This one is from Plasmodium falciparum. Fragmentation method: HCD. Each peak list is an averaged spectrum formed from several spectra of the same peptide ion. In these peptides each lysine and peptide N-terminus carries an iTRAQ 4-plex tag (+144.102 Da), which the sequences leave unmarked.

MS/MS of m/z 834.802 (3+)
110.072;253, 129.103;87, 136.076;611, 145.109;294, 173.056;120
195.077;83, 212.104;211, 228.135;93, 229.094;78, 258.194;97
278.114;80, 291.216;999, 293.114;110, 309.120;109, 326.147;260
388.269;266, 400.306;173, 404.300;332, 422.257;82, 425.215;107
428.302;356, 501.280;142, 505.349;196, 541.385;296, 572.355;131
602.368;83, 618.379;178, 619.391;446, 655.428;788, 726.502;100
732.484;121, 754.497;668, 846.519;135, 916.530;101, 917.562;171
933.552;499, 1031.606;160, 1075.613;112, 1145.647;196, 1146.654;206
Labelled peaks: immonium Y (136.08); tag ion (145.11); int NP (212.10); int LN (228.14); int NN (229.09); b1 (258.19); int YN (278.11); y1 (291.22); int NNP (326.15); a3 (400.31); y2 (404.30); int PNNV (425.22); b3 (428.30); y3 (505.35); b4 (541.39); y4-NH3 (602.37); y4 (619.39); b5 (655.43); a6 (726.50); b6 (754.50); y6 (846.52); y7-NH3 (916.53); b7 (917.56); y7 (933.55); b8 (1031.61); b9 (1145.65); y9 (1146.65)
Candidates:
* LGLLNVYNNPNNVSNINTLK [99%]
Explained intensity: 81%
Cleavages seen: 15 of 19
Order not shown by the fragments: G2-L3, P10-N11, N12-V13, N15-I16